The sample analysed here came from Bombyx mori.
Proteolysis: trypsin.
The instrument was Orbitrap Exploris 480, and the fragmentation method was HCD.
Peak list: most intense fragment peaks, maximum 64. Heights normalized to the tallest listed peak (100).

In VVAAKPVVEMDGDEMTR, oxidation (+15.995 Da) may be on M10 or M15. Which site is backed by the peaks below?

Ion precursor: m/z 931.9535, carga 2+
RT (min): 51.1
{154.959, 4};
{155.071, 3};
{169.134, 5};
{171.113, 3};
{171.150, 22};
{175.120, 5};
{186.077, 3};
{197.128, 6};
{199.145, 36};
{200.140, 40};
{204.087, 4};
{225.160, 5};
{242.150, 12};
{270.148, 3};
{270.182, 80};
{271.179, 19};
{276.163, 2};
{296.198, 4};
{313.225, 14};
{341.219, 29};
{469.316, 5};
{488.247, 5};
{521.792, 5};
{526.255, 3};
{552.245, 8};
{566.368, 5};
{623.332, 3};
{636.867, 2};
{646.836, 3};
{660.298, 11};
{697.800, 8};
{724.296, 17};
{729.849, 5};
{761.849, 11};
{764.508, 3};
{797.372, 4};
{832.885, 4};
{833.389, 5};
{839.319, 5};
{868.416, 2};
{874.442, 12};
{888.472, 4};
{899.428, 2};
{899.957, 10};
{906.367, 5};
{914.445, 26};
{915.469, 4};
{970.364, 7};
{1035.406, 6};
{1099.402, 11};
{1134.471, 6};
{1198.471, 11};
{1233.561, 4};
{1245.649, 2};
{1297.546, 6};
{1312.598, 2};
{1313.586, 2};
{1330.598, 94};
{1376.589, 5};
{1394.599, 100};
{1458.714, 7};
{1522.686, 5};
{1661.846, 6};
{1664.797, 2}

M15, not M10, is consistent with y4 at 552.245, y6 at 724.296 and y7 at 839.319. The modification is on M15: VVAAKPVVEMDGDEM[+15.9949]TR.

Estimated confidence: 0.99
Peak identities:
m/z 175.12: y1
m/z 276.16: y2
m/z 552.25: y4
m/z 724.30: y6
m/z 839.32: y7
m/z 970.36: y8
m/z 1099.40: y9
m/z 1198.47: y10
m/z 1297.55: y11
m/z 1394.60: y12
m/z 697.80: y12^2
m/z 1522.69: y13
m/z 761.85: y13^2
m/z 797.37: y14^2
m/z 832.89: y15^2
m/z 199.15: b2
m/z 270.18: b3
m/z 341.22: b4
m/z 469.32: b5
m/z 566.37: b6
m/z 764.51: b8
m/z 488.25: y4-CH4SO
m/z 660.30: y6-CH4SO
m/z 906.37: y8-CH4SO
m/z 1035.41: y9-CH4SO
m/z 1134.47: y10-CH4SO
m/z 1330.60: y12-CH4SO
m/z 1376.59: y12-H2O
m/z 729.85: y13-CH4SO^2
m/z 171.15: a2
m/z 313.23: a4
m/z 899.96: precursor-CH4SO^2
m/z 169.13: int PV-CO
m/z 171.11: int VA
m/z 197.13: int PV
m/z 200.14: int AK
m/z 242.15: int VAA
m/z 271.18: int AAK
m/z 296.20: int PVV
m/z 833.39: y15^2 M+1